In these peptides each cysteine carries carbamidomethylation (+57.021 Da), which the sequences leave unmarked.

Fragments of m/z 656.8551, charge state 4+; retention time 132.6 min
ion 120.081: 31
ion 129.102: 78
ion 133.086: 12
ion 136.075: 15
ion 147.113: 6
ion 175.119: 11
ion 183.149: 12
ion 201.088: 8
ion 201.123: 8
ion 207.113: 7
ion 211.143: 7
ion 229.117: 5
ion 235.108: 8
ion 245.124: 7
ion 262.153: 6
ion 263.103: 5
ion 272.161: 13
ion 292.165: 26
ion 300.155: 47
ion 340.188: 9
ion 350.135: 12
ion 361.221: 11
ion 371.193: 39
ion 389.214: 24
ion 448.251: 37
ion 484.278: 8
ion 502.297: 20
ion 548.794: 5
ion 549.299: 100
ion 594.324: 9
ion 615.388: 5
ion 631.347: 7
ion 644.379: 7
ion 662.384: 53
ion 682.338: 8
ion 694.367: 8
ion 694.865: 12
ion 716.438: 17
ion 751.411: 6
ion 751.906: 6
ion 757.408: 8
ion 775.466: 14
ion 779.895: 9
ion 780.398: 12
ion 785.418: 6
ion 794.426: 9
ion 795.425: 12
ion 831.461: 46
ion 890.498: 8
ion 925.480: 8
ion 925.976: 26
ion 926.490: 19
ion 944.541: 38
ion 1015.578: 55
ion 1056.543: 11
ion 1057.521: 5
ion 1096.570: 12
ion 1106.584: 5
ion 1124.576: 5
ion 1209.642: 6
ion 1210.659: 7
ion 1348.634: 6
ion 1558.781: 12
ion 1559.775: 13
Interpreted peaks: y1 +R (175.119) | y2 +S (262.153) | y3 +V (361.221) | y4 +S (448.251) | y5 +T (549.299) | y6 +L (662.384) | y7 +I (775.466) | y8 +D (890.498) | b2 +YK (292.165) | b3 +P (389.214) | b4 +I (502.297) | b5 +E (631.347) | b12(2+) (694.367) | b14(2+) +IS (794.426) | b16(2+) +FD (925.480) | y2-17 (245.124) | y6-18 (644.379) | y10-18 (1106.584) | b14-18(2+) (785.418) | internal PIE (340.188) | internal SFD (350.135) | internal PKPDGV (594.324) | Imm-F (120.081) | Imm-Y (136.075) | b12(2+) M+1 (694.865)
Peptide matches:
#1 YKPIEYPKPDGVISFDILTSVSR: almost certain, 99%
Mods: none | Chemical formula: C122H190N28O36 | Cleavages seen: 14 of 22 | Protein: Probable electron transfer flavoprotein-ubiquinone oxidoreductase, mitochondrial (CIR2, Q08822) | Location: 513-535 | Measured neutral mass: 2623.391 Da

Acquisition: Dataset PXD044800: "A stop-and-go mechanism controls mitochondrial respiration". Origin (species): Saccharomyces cerevisiae. Experimental condition: material: mitochondria. Digestion was done with trypsin. Tandem mass spectra were obtained on Orbitrap Exploris 480.